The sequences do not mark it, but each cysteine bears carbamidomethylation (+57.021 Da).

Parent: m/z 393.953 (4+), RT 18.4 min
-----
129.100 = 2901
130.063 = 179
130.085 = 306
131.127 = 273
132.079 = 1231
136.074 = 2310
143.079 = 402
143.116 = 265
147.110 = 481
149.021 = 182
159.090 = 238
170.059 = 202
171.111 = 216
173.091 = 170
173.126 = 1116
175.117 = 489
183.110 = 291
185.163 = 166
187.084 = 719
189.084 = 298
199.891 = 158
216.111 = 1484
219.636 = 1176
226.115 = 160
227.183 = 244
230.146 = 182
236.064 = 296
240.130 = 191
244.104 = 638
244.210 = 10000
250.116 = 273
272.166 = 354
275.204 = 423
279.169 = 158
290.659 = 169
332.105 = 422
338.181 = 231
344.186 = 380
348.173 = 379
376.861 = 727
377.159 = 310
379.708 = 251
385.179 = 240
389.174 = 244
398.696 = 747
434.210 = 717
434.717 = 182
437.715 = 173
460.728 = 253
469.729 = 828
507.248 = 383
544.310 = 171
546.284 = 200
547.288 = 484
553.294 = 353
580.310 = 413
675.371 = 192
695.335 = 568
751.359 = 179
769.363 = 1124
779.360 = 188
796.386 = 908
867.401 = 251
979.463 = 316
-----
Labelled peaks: y1 147.110; y2 275.204; y3++ 219.636; y4 553.294; y6 769.363; y7++ 434.717; b2 230.146; b3 344.186; b4 507.248; y1-H2O 129.100; y1-NH3 130.085; b8-NH3++ 437.715; Imm-Y 136.074
Matches: {"TKNYPTVSEDYKK": "99%"}
Modifications: none | Calculated mass: 1571.7831 Da | Bond coverage: 9 of 12 | Protein: L-ascorbate peroxidase 1, cytosolic (APX1, Q05431) | Location: 2-14 | Organism: Arabidopsis thaliana | Precursor neutral mass: 1571.783 Da

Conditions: Organism(s): Arabidopsis thaliana. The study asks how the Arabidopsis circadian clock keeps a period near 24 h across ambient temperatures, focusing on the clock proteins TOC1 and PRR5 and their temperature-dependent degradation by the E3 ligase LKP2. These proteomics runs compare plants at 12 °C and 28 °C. The digesting enzyme was trypsin. Acquired on Orbitrap Exploris 480 with HCD.